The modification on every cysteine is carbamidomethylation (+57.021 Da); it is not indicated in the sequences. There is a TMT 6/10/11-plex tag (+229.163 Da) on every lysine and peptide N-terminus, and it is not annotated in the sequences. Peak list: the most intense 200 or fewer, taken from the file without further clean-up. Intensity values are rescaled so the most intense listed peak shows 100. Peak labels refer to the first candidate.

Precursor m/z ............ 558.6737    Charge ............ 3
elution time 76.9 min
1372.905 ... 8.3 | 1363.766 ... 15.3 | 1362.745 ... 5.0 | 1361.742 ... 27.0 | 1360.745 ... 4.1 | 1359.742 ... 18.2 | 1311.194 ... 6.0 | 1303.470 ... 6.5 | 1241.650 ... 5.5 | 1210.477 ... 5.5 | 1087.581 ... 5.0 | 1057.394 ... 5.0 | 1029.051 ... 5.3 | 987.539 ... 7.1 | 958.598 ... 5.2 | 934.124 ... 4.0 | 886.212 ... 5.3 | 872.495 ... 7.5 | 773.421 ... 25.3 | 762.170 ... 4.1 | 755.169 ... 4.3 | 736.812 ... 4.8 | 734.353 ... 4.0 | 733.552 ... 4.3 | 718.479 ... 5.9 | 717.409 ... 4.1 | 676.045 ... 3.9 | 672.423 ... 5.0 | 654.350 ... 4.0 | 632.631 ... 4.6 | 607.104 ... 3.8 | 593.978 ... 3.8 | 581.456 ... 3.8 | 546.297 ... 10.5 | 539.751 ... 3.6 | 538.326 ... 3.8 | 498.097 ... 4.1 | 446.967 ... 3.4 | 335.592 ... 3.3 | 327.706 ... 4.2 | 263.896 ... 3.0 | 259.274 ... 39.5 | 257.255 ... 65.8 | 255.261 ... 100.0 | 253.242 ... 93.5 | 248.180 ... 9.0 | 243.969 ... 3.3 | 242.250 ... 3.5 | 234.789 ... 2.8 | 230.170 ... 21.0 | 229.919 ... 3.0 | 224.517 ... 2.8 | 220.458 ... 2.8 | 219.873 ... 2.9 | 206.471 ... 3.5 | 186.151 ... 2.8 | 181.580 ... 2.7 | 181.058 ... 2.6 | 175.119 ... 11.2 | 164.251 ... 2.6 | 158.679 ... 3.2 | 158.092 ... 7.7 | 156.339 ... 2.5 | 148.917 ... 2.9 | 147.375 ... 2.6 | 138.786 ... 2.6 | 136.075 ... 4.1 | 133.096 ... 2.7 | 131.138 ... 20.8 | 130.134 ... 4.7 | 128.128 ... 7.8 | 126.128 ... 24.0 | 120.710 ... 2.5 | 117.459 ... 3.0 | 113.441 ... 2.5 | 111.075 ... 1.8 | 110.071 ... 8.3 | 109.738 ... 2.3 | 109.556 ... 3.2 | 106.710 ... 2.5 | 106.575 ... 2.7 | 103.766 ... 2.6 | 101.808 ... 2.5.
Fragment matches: 773.421 y9; 126.128 reporter ion; 230.170 cleaved tag; 131.138 reporter ion; 175.119 y1; 546.297 y6; 128.128 reporter ion; 158.092 y1-NH3; 872.495 y10; 958.598 b5; 1087.581 y12; 130.134 reporter ion
Best candidate: KTNVGGIGSIGGR
Match probability: 90%
Formula: C66[13C]8H130N20[15N]2O21; Explained intensity: 20%; Cleavages seen: 6 of 12; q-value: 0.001; Observed mass: 1672.999 Da; Order not fixed by the main ion series: T2-N3, G6-I7, G8-G12

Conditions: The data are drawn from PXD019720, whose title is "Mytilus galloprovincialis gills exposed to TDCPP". Sample organism: Mytilus galloprovincialis. Sample details: run type: fraction series; material: gills; mixed conditions: control, solvent control (acetone) and TDCPP 10 µg/L at 7 and 28 days; extract: high pH reversed-phase peptide fraction; fraction: fraction 8. The peptides result from digestion with trypsin. The data come from LTQ Orbitrap Elite.